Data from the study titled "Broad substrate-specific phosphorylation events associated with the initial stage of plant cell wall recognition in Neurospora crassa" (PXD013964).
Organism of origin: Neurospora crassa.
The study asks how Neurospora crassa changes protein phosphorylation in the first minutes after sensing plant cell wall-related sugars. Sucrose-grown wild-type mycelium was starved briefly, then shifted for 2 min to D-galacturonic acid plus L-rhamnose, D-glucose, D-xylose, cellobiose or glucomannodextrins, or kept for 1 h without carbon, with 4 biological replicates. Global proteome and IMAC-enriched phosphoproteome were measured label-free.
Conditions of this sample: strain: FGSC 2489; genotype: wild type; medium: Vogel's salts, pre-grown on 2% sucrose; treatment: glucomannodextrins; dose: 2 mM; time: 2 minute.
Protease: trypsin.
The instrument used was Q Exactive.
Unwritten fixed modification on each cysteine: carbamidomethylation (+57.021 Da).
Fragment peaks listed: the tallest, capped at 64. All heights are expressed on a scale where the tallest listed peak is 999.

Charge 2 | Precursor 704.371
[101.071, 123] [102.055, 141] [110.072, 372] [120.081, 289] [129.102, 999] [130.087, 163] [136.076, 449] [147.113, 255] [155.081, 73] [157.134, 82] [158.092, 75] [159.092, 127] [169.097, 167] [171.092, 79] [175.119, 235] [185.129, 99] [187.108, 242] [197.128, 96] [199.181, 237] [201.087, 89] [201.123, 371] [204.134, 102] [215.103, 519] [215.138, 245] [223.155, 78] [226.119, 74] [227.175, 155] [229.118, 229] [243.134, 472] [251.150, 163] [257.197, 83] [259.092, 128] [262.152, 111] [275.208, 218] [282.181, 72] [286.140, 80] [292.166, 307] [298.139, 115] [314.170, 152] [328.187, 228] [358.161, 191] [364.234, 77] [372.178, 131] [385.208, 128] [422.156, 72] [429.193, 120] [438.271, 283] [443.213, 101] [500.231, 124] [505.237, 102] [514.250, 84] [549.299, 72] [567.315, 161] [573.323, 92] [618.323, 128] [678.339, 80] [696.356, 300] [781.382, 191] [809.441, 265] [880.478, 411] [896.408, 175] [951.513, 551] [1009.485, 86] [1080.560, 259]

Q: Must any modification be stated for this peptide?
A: No, none to report.

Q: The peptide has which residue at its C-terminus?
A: Residue: lysine (K).

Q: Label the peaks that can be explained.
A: 147.113 -> y1 +K, 275.208 -> y2 +K, 438.271 -> y3 +Y, 567.315 -> y4 +E, 696.356 -> y5 +E, 809.441 -> y6 +I, 880.478 -> y7 +A, 951.513 -> y8 +A, 1080.560 -> y9 +E, 215.103 -> b2 +VD, 328.187 -> b3 +L, 129.102 -> y1-H2O, 130.087 -> y1-NH3, 257.197 -> y2-H2O, 549.299 -> y4-H2O, 187.108 -> a2, 314.170 -> LEA internal, 358.161 -> DLE internal, 372.178 -> IEE internal, 385.208 -> LEAA internal, 422.156 -> EEY internal, 443.213 -> AIEE internal, 102.055 -> E immonium, 136.076 -> Y immonium

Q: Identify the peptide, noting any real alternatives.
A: VDLEAAIEEYKK, 99%

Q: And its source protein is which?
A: Elongation factor 1-gamma (NCU03826, Q7S7R7), residues 34 to 45.

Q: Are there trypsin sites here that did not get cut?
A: The sequence shows 1: after K11.

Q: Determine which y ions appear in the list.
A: y1, y2, y3, y4, y5, y6, y7, y8 and y9.

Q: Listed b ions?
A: b2 and b3.